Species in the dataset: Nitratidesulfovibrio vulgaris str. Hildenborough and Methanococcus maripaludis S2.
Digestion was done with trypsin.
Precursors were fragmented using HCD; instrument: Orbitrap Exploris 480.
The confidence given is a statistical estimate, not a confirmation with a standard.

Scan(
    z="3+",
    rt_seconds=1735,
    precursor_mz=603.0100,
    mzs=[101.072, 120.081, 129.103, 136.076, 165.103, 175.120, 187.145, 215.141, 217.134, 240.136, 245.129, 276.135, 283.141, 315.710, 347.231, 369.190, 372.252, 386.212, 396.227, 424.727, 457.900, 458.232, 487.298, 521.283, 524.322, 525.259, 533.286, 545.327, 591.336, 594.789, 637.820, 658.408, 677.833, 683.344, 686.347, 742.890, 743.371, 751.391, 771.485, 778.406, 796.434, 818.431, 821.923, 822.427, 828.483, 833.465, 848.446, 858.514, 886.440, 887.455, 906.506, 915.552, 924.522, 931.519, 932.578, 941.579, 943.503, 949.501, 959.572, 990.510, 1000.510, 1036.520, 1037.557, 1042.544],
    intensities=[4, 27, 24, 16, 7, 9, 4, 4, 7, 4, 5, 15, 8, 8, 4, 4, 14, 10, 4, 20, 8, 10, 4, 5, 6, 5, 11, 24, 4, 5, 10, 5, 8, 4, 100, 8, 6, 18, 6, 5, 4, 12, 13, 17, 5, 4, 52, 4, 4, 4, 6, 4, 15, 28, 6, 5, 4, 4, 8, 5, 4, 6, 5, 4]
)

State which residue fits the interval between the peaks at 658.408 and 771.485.
A residue mass of 113.084, that of leucine or isoleucine (L/I), matches the observed gap of 113.077.

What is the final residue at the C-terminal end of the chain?
Arginine (R).

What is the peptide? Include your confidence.
RKPLYLSTPFAFPNR [0.99]

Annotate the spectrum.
{"immonium F": 120.081, "immonium Y": 136.076, "y1": 175.120, "y3-NH3": 369.190, "y3": 386.212, "y7 2+": 424.727, "internal-PLYL": 487.298, "y4": 533.286, "b5": 658.408, "y6": 751.391, "b6": 771.485, "y7": 848.446, "y8": 949.501, "b8": 959.572, "y9": 1036.520}

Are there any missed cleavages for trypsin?
1 (after R1).

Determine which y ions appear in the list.
y1, y3, y4, y6, y7, y8 and y9.